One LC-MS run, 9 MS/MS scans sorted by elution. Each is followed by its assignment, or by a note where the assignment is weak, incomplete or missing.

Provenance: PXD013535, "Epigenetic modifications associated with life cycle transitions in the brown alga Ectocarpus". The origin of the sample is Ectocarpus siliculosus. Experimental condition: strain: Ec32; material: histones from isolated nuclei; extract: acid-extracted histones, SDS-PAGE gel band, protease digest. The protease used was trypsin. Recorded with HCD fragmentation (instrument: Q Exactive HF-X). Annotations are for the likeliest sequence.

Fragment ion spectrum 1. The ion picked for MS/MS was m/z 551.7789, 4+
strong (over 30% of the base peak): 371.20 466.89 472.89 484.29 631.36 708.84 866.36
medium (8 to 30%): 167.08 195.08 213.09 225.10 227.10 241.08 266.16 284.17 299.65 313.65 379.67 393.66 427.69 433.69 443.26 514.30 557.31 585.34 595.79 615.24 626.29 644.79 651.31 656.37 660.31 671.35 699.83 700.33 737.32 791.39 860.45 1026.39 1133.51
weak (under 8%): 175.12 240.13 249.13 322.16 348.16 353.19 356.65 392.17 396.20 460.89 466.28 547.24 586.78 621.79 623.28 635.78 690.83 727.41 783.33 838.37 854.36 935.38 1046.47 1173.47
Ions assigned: 175.12 = y1 +R, 860.45 = y8, 557.31 = b5, 671.35 = b6 +N
Proposed peptide: RVTAENPDEGFKPTSGTIER
Reliability: 0.55
Also possible: anything else (0.45)

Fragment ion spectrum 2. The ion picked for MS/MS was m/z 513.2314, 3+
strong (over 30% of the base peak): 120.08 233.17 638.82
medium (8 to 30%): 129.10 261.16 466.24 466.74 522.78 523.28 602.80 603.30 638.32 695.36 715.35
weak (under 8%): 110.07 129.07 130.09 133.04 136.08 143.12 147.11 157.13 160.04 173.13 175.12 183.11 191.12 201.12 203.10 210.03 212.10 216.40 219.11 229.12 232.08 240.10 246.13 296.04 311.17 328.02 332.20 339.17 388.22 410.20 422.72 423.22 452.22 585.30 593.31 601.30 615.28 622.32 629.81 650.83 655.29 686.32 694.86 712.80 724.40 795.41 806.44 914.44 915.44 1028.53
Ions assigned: 147.11 = y1 +K, 261.16 = y2 +N, 655.29 = y10++, 712.80 = y11++ +D, 229.12 = b2 +LD, 129.10 = y1-H2O, 130.09 = y1-NH3, 201.12 = a2, 110.07 = imm H, 120.08 = imm F
Proposed peptide: LDC[+71.0371]DSHQFLM[+15.9949]NK
Reliability: 0.30
Also possible: anything else (0.70)

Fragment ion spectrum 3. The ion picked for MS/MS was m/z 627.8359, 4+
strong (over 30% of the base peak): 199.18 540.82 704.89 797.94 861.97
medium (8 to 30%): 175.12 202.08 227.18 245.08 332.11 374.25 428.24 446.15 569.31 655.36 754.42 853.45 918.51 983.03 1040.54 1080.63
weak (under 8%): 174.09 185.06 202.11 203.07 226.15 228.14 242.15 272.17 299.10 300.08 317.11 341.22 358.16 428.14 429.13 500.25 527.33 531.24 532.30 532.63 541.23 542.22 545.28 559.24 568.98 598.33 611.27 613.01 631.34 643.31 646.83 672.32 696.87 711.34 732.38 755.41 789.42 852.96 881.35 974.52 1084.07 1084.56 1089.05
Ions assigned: 175.12 = y1 +R, 1080.63 = y9, 540.82 = y9++, 598.33 = y10++ +D, 655.36 = y11++ +N, 704.89 = y12++ +V, 754.42 = y13++ +V, 797.94 = y14++ +S, 861.97 = y15++ +Q, 918.51 = y16++ +I, 983.03 = y17++ +E, 1040.54 = y18++ +D, 1084.07 = y19++ +S, 227.18 = b2 +II, 341.22 = b3 +N, 672.32 = b6 +SDE, 1089.05 = b20++, 646.83 = y11-NH3++, 789.42 = y14-NH3++, 852.96 = y15-H2O++, 853.45 = y15-NH3++, 974.52 = y17-NH3++, 199.18 = a2, 174.09 = internal NS-CO, 185.06 = internal SD-H2O, 202.08 = internal NS, 203.07 = internal SD, 226.15 = internal PK, 228.14 = internal IN, 242.15 = internal IQ, 245.08 = internal DE, 299.10 = internal NSD-H2O, 317.11 = internal NSD, 332.11 = internal SDE, 358.16 = internal DEI, 446.15 = internal NSDE, 1084.56 = y19++ 13C
Proposed peptide: IINSDEIQSVVNDPKPEAQVRR selected as M+1
Reliability: 0.99
Calculated monoisotopic mass: 2506.3140 Da | Share of listed intensity explained: 81%

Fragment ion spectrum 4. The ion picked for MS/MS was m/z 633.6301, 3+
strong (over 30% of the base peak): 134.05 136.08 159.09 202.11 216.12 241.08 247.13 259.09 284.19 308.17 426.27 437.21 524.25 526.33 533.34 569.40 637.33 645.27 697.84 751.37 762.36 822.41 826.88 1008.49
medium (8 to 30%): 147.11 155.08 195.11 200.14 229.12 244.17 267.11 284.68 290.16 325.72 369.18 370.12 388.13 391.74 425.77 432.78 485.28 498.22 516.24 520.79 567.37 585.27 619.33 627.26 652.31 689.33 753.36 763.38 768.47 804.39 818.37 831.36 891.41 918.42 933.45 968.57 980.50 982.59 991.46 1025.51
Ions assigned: 134.05 = y1 +N[+0.9840], 247.13 = y2 +L, 308.17 = b3 +GLH, 437.21 = b4 +E, 524.25 = b5 +S, 637.33 = b6 +L, 751.37 = b7 +N, 822.41 = b8 +A, 1008.49 = b9 +W, 697.84 = b12++ +KEE, 762.36 = b13++ +E, 826.88 = b14++ +E, 229.12 = y2-H2O, 290.16 = b3-H2O, 991.46 = b9-NH3, 689.33 = b12-NH3++, 753.36 = b13-H2O++, 818.37 = b14-NH3++, 980.50 = a9, 241.08 = internal EE-H2O, 259.09 = internal EE, 267.11 = internal HE, 370.12 = internal EEE-H2O, 388.13 = internal EEE, 159.09 = imm W
Proposed peptide: GLHESLNAWKEEEELN[+0.9840]
Reliability: 0.99
Calculated monoisotopic mass: 1897.8694 Da | Share of listed intensity explained: 48%

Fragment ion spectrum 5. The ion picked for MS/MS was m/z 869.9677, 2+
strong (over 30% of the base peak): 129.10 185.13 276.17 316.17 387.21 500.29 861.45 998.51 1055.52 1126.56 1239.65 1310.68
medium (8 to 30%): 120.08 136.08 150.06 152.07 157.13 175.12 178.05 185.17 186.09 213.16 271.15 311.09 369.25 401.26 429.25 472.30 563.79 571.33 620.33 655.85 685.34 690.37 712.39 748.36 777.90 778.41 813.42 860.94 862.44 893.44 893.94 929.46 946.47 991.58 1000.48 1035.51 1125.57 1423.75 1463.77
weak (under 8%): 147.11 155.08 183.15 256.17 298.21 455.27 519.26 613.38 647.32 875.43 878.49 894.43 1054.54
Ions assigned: 175.12 = y1 +R, 276.17 = y2 +T, 519.26 = y4 +QN[+0.9840], 647.32 = y5 +Q, 748.36 = y6 +T, 861.45 = y7 +L, 998.51 = y8 +H, 1055.52 = y9 +G, 1126.56 = y10 +A, 563.79 = y10++, 1239.65 = y11 +I, 620.33 = y11++, 1310.68 = y12 +A, 655.85 = y12++, 1423.75 = y13 +L, 712.39 = y13++, 777.90 = y14++ +M, 813.42 = y15++ +A, 185.13 = b2 +IA, 316.17 = b3 +M, 429.25 = b4 +L, 500.29 = b5 +A, 613.38 = b6 +I, 878.49 = b9 +AGH, 991.58 = b10 +L, 1463.77 = b14, 157.13 = a2, 472.30 = a5, 256.17 = internal AIA, 298.21 = internal LAI, 369.25 = internal LAIA, 387.21 = internal AMLA, 778.41 = y14++ 13C
Proposed peptide: IAMLAIAGHLTQQN[+0.9840]TR
Reliability: 0.98
Calculated monoisotopic mass: 1737.9196 Da | Share of listed intensity explained: 70%

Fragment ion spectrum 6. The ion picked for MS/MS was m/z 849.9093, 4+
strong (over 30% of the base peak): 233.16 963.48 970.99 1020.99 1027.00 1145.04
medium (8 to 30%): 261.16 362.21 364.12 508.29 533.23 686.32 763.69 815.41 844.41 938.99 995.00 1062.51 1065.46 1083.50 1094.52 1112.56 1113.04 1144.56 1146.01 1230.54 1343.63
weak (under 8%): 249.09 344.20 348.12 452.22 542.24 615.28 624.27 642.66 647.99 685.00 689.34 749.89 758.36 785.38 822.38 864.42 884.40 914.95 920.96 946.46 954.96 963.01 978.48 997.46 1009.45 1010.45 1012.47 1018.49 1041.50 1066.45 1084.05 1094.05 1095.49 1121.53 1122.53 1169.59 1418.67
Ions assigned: 686.32 = y6, 785.38 = y7 +V, 1041.50 = y9 +QQ, 1169.59 = y10 +K, 864.42 = y15++, 920.96 = y16++ +L, 978.48 = y17++ +D, 1027.00 = y18++ +P, 685.00 = y18+++, 689.34 = b6, 542.24 = b9++ +C[+57.0215]FS, 1230.54 = b10 +F, 1343.63 = b11 +L, 1018.49 = y18-NH3++, 1065.46 = b9-H2O, 1066.45 = b9-NH3, 533.23 = b9-H2O++
Proposed peptide: M[+15.9949]RVTQGC[+57.0215]FSFLPDLSDDQIKQQVSYAMSK selected as M+1
Reliability: 0.90
Calculated monoisotopic mass: 3394.5996 Da | Share of listed intensity explained: 20%

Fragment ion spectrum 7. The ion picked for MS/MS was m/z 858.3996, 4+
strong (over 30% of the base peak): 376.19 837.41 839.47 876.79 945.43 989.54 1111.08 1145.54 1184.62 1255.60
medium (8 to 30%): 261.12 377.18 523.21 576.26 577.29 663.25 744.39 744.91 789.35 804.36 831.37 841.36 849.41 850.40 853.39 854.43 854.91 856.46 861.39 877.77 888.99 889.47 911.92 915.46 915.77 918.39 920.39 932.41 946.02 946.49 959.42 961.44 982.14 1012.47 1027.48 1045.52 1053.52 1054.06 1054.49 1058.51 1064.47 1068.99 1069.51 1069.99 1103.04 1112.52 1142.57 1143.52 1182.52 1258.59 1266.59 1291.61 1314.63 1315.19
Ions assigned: -
Proposed peptide: not identified

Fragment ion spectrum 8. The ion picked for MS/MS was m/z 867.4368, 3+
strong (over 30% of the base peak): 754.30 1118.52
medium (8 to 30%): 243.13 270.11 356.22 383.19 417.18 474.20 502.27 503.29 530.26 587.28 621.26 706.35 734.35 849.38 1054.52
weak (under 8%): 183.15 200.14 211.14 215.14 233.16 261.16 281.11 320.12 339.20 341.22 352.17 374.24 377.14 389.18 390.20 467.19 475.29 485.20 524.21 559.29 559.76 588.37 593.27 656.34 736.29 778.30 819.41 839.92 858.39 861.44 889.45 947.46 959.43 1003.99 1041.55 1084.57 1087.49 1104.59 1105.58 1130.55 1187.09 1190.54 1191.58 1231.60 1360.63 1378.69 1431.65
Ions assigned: 839.92 = y14++, 889.45 = y15++ +V, 1003.99 = y17++ +ND, 1130.55 = y20++ +N[-17.0265]GV, 1187.09 = y21++ +L, 341.22 = b3 +QVL, 200.14 = a2, 861.44 = parent-H2O+++
Proposed peptide: QVLN[-17.0265]GVNDVFDEDTQRGTDLIIR
Reliability: 0.35
Also possible: anything else (0.65)

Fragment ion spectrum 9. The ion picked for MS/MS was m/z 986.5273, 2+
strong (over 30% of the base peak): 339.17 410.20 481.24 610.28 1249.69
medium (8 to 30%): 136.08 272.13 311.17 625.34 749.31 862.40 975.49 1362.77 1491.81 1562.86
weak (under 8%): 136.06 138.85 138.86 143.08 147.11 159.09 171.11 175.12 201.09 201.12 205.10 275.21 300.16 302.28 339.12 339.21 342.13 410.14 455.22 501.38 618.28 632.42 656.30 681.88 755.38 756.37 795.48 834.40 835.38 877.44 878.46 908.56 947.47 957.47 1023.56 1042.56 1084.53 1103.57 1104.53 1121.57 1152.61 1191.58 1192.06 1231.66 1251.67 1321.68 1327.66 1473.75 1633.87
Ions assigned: 147.11 = y1 +K, 275.21 = y2 +K, 501.38 = y4 +LI, 632.42 = y5 +M, 795.48 = y6 +Y, 908.56 = y7 +L, 1249.69 = y10 +PED, 625.34 = y10++, 1362.77 = y11 +I, 681.88 = y11++, 1491.81 = y12 +E, 1562.86 = y13 +A, 1633.87 = y14 +A, 339.17 = b4, 410.20 = b5 +A, 481.24 = b6 +A, 610.28 = b7 +E, 1231.66 = y10-H2O, 311.17 = a4, 143.08 = internal AA, 171.11 = internal GL, 201.09 = internal AE, 272.13 = internal AAE, 342.13 = internal PED, 455.22 = internal IPED, 618.28 = internal PEDLY, 136.08 = imm Y
Proposed peptide: AN[-17.0265]GLAAEIPEDLYMLIKK
Reliability: 0.70
Also possible: anything else (0.30)